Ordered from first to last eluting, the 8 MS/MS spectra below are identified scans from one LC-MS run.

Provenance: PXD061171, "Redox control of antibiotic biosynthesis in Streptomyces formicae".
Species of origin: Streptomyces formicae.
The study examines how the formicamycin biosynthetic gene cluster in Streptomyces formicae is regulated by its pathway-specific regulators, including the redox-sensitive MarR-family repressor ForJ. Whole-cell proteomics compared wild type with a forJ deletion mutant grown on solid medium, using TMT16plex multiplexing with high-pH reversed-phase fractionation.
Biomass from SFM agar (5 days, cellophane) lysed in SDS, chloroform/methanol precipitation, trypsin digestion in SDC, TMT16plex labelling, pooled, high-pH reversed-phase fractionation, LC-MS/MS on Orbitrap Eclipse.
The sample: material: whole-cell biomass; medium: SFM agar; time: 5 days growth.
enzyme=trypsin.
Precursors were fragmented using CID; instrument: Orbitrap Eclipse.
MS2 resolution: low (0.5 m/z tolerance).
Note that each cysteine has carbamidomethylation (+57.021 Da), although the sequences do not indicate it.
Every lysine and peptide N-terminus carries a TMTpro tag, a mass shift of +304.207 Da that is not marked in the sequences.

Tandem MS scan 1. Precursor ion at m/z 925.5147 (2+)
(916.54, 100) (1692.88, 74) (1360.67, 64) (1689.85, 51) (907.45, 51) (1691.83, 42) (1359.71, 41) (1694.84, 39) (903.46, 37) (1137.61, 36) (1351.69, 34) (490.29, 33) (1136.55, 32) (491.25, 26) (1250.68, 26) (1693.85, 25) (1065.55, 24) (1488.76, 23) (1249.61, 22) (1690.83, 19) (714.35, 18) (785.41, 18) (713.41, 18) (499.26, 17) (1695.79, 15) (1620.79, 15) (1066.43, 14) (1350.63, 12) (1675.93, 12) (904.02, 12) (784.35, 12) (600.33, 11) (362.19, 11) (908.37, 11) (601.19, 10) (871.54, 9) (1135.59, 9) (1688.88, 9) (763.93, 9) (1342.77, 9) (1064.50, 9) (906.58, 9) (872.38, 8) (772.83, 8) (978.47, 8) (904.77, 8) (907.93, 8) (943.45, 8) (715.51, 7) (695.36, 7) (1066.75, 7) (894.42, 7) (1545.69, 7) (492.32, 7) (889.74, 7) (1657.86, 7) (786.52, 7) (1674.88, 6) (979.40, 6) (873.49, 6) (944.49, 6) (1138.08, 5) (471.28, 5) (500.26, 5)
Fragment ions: 490.29 = y4, 906.58 = y8, 1064.50 = y10 +SA, 1135.59 = y11 +A, 362.19 = b1 +G, 499.26 = b2 +H, 600.33 = b3 +T, 713.41 = b4 +L, 784.35 = b5 +A, 871.54 = b6 +S, 695.36 = b4-H2O, 471.28 = a2, 500.26 = b2+i
Top candidate: GHTLASASTLDTTIR via the M+2 peak
Est. probability: 85%

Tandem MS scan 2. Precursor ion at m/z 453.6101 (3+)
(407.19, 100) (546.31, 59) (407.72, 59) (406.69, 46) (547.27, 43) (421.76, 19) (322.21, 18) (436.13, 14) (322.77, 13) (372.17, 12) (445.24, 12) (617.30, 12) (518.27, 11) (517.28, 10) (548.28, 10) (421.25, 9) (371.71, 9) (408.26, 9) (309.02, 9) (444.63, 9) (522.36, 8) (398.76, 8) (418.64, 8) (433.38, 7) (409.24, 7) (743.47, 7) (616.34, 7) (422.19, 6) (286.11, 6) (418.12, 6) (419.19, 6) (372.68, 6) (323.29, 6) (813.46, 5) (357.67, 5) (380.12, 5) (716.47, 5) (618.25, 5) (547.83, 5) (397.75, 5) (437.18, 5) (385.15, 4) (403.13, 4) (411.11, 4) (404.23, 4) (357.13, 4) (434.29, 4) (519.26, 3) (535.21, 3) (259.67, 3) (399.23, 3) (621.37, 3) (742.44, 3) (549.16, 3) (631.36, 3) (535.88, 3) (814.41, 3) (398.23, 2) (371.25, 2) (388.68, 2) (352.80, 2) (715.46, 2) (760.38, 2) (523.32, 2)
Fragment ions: 517.28 = y4, 616.34 = y5 +V, 309.02 = y5(2+), 715.46 = y6 +V, 407.19 = y7(2+) +P, 433.38 = b2 +AG, 546.31 = b3 +I, 322.21 = b4(2+) +P, 742.44 = b5 +V, 372.17 = b5(2+), 421.76 = b6(2+) +V, 518.27 = a3
Top candidate: AGIPVVNLDR via the M+1 peak
Est. probability: 99%

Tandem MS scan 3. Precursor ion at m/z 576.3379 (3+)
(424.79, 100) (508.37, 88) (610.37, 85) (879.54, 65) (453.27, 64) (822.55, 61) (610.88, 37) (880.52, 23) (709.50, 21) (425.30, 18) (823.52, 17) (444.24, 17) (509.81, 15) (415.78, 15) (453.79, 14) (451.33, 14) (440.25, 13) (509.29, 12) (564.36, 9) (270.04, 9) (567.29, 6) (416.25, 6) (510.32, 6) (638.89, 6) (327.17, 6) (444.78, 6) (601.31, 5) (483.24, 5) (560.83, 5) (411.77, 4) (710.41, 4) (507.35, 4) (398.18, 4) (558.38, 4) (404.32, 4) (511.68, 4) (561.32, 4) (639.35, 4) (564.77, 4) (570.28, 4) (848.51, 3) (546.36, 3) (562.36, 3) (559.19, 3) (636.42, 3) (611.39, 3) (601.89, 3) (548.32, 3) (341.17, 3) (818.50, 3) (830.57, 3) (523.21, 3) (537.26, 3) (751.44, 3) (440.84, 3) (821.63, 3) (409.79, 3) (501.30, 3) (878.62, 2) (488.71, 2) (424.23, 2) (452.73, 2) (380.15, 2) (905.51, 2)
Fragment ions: 451.33 = y1 +K, 508.37 = y2 +G, 636.42 = y4 +GA, 751.44 = y5 +N[Deamidated], 848.51 = y6 +P, 424.79 = y6(2+), 905.51 = y7 +G, 453.27 = y7(2+), 509.81 = y8(2+) +L, 404.32 = b1 +V, 709.50 = b4 +TGF, 822.55 = b5 +L, 879.54 = b6 +G, 440.25 = b6(2+), 546.36 = b8(2+) +PN[Deamidated], 610.37 = b10(2+) +GA, 638.89 = b11(2+) +G, 509.29 = y2+i, 710.41 = b4+i, 823.52 = b5+i, 880.52 = b6+i
Top candidate: VTGFLGPN[Deamidated]GAGK
Est. probability: 99%

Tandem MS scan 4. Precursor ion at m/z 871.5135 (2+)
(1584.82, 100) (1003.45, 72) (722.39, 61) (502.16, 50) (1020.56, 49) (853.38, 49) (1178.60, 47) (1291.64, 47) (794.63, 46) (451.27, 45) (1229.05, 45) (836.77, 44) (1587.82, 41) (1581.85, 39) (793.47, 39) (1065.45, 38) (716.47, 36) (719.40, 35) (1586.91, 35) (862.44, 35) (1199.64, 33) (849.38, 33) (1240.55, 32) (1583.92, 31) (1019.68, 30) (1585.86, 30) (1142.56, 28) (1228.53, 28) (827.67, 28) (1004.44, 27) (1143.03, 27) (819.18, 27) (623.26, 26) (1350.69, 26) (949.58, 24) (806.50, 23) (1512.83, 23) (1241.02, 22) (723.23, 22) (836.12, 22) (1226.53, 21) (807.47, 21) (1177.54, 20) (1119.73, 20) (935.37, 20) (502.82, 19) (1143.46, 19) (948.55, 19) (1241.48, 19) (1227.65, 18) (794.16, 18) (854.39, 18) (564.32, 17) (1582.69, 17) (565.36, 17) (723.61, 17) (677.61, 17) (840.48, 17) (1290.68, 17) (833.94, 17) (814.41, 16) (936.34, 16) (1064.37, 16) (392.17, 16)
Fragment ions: 451.27 = y1 +K, 564.32 = y2 +L, 677.61 = y3 +L, 806.50 = y4 +E, 948.55 = y6 +AA, 1019.68 = y7 +A, 392.17 = b1 +S, 623.26 = b3 +CA, 722.39 = b4 +V, 793.47 = b5 +A, 935.37 = b7 +AA, 1064.37 = b8 +E, 1177.54 = b9 +L, 1290.68 = b10 +L, 862.44 = prec-H2O(2+), 723.23 = b4+i
Top candidate: SCAVAAAELLK via the M+1 peak
Est. probability: 99%

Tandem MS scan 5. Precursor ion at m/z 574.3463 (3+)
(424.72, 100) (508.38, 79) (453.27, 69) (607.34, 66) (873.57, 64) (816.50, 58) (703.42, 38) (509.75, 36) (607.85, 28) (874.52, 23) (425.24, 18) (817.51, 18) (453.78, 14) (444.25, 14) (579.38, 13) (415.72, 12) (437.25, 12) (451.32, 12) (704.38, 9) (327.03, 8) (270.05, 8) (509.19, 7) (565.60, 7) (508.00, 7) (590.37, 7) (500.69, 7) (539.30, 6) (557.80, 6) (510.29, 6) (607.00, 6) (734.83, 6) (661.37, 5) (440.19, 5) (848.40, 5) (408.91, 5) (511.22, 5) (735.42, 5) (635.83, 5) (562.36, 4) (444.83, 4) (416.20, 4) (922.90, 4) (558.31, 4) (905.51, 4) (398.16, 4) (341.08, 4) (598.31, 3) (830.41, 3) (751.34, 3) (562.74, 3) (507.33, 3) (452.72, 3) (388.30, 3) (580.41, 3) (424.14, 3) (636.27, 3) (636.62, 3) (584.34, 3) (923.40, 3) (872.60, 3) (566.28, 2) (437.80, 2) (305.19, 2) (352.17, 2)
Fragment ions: 451.32 = y1 +K, 508.38 = y2 +G, 579.38 = y3 +A, 751.34 = y5 +N[Deamidated]G, 848.40 = y6 +P, 424.72 = y6(2+), 905.51 = y7 +G, 453.27 = y7(2+), 509.75 = y8(2+) +L, 590.37 = b2 +WV, 703.42 = b3 +I, 816.50 = b4 +L, 873.57 = b5 +G, 437.25 = b5(2+), 607.34 = b9(2+), 635.83 = b10(2+) +G, 509.19 = y2+i, 580.41 = y3+i, 704.38 = b3+i, 817.51 = b4+i, 874.52 = b5+i
Top candidate: WVILGPN[Deamidated]GAGK
Est. probability: 95%

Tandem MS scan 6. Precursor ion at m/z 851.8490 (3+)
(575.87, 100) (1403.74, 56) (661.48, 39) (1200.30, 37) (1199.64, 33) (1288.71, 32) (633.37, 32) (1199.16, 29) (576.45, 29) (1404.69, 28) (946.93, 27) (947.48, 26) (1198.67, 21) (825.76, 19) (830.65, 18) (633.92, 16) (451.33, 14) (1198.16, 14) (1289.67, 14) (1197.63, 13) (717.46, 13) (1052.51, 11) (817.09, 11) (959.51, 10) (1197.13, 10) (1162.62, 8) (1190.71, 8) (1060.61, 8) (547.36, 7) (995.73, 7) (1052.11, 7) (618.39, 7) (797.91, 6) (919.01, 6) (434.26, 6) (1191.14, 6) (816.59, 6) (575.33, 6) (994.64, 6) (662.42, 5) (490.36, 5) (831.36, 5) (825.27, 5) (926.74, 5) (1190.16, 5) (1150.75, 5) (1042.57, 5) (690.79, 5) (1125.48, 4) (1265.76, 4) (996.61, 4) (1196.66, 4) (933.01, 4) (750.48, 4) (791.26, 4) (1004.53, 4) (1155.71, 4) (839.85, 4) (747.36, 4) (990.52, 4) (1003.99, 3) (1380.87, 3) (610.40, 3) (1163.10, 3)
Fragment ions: 451.33 = y1 +K, 661.48 = y3 +PI, 1150.75 = y5 +GK, 575.87 = y5(2+), 1265.76 = y6 +N[Deamidated], 633.37 = y6(2+), 1380.87 = y7 +D, 797.91 = y9(2+) +TL, 919.01 = y11(2+) +LE, 618.39 = b3 +ELA, 717.46 = b4 +V, 830.65 = b5 +L, 959.51 = b6 +E, 1288.71 = b9 +TLD, 1403.74 = b10 +N[Deamidated], 946.93 = b12(2+) +GK, 1042.57 = b7-H2O, 1155.71 = b8-H2O, 1060.61 = b7 or y14(2+), 662.42 = y3+i, 1289.67 = b9+i, 1404.69 = b10+i
Top candidate: ELAVLETLDN[Deamidated]GKPIK
Est. probability: 99%

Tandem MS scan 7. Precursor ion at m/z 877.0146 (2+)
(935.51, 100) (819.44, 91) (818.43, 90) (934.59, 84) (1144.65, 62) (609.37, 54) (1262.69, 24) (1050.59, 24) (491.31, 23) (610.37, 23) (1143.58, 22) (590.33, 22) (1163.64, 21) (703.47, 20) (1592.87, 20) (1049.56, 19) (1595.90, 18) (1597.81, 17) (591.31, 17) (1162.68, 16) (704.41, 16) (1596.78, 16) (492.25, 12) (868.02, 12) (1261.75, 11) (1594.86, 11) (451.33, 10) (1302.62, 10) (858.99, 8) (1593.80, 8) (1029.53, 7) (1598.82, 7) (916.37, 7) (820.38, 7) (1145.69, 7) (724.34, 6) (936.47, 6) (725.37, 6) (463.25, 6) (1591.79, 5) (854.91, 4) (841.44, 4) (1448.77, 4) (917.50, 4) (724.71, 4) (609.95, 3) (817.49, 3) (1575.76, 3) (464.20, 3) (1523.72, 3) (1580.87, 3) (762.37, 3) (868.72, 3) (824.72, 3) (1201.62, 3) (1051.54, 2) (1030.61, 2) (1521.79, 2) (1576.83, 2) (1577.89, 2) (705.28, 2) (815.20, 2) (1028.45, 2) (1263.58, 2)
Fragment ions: 451.33 = y1 +K, 609.37 = y3 +GT, 724.34 = y4 +D, 934.59 = y6 +PI, 1049.56 = y7 +D, 1162.68 = y8 +I, 1261.75 = y9 +V, 491.31 = b1 +W, 590.33 = b2 +V, 703.47 = b3 +I, 818.43 = b4 +D, 1143.58 = b7 +PID, 819.44 = y5-H2O, 1144.65 = y8-H2O, 463.25 = a1
Top candidate: WVIDPIDGTK via the M+1 peak
Est. probability: 99%

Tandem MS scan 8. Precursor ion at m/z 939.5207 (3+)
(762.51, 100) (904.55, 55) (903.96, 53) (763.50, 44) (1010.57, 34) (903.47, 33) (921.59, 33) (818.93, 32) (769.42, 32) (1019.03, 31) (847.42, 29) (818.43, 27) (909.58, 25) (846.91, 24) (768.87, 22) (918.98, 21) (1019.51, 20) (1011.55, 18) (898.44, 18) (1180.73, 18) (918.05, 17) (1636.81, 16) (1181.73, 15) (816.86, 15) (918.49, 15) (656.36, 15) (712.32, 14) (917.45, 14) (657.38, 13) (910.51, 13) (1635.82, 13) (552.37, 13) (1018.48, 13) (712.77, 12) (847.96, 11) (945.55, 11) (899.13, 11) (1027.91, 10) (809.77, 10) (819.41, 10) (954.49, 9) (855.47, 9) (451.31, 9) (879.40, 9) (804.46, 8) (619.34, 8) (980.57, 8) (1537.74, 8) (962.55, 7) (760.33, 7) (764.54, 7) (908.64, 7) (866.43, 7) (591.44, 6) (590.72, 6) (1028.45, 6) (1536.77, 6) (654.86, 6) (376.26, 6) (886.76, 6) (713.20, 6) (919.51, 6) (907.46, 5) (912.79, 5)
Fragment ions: 451.31 = y1 +K, 552.37 = y2 +T, 762.51 = y4 +PI, 909.58 = y5 +M[Oxidation], 1010.57 = y6 +T, 1180.73 = y8 +GI, 918.98 = y14(2+), 376.26 = b1 +A, 980.57 = b7, 654.86 = b10(2+) +QEA, 712.32 = b11(2+) +D, 1536.77 = b12 +I, 768.87 = b12(2+), 1635.82 = b13 +V, 818.93 = b13(2+), 847.42 = b14(2+) +G, 903.96 = b15(2+) +I, 954.49 = b16(2+) +T, 962.55 = b7-H2O, 1018.48 = b17-H2O(2+) or y16-H2O(2+), 1027.91 = y16(2+) or b17(2+), 763.50 = y4+i, 910.51 = y5+i, 1011.55 = y6+i, 1181.73 = y8+i, 1636.81 = b13+i
Top candidate: AIGTDAFQEADIVGITM[Oxidation]PITK via the M+1 peak
Est. probability: 90%